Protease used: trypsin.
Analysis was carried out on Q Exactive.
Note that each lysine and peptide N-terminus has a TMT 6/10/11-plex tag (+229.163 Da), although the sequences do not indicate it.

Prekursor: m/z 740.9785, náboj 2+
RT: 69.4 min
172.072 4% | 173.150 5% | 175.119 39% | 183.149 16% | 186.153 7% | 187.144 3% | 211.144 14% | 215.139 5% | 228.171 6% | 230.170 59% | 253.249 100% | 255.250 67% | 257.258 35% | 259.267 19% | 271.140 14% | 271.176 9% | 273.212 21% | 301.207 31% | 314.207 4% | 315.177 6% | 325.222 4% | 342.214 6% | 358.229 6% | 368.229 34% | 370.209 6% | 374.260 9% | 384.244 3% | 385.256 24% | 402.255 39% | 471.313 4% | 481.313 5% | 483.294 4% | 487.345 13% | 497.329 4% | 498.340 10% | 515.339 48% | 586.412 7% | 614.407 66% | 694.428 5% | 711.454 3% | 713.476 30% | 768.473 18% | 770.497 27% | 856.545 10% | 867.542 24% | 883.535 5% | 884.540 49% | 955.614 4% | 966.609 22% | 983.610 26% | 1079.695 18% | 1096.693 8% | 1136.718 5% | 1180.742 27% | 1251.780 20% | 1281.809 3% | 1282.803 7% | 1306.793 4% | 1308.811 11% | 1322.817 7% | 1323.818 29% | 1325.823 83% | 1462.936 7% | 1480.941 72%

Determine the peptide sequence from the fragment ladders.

Charge 2+ and m/z 740.9785 put the neutral mass of the precursor at 1479.942 Da.

y series, reading in from the C-terminus, initial value water plus a proton (19.018):
y1 175.119: +156.101 = R
y3 385.256: +210.137 = a gap (could be L/I + P, in either order)
y4 498.340: +113.084 = L/I
y6 711.454: +213.114 = a gap (could be G + R, or N + V, in either order)
y7 768.473: +57.019 = G
y8 867.542: +99.069 = V
y9 966.609: +99.067 = V
y10 1079.695: +113.086 = L/I
y11 1180.742: +101.047 = T
Delta (MH+ - last y): 300.21 = A with the terminal +229.16

b ladder (N-terminus first), start = proton (1.007):
b1 301.207: +300.200 = A with the terminal +229.16
b2 402.255: +101.048 = T
b3 515.339: +113.084 = L/I
b4 614.407: +99.068 = V
b5 713.476: +99.069 = V
b6 770.497: +57.021 = G
b7 884.540: +114.043 = N
b8 983.610: +99.070 = V
b9 1096.693: +113.083 = L/I
Delta mass, final b ion to full peptide (MH+ minus water): 366.25 = an unread stretch

That gives ATLVVGNVL<210.137>R; these steps do not settle the rest. Each L may be isoleucine.

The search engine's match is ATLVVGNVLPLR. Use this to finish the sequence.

210.137: PL, 210.137 by calculation
Peptide mass: 1479.934 Da (calculated).

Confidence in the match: 99%
Peak annotations: 1480.941 (parent); 614.407 (b4); 230.170 (cleaved tag); 884.540 (b7); 515.339 (b3); 402.255 (b2); 175.119 (y1); 368.229 (y3-NH3); 301.207 (b1); 713.476 (b5); 770.497 (b6); 1180.742 (y11); 983.610 (b8); 385.256 (y3); 867.542 (y8); 966.609 (y9); 273.212 (a1); 768.473 (y7); 1079.695 (y10); 183.149 (int. LP-CO); 271.140 (int. VGN); 211.144 (int. LP); 487.345 (a3); 856.545 (a7); 498.340 (y4); 374.260 (a2); 271.176 (y2-NH3); 1096.693 (b9); 586.412 (a4); 370.209 (int. VVGN); 481.313 (y4-NH3); 215.139 (int. TL); 694.428 (y6-NH3); 497.329 (b3-H2O); 314.207 (int. TLV); 955.614 (a8); 172.072 (int. GN); 384.244 (b2-H2O); 711.454 (y6); 187.144 (int. TL-CO)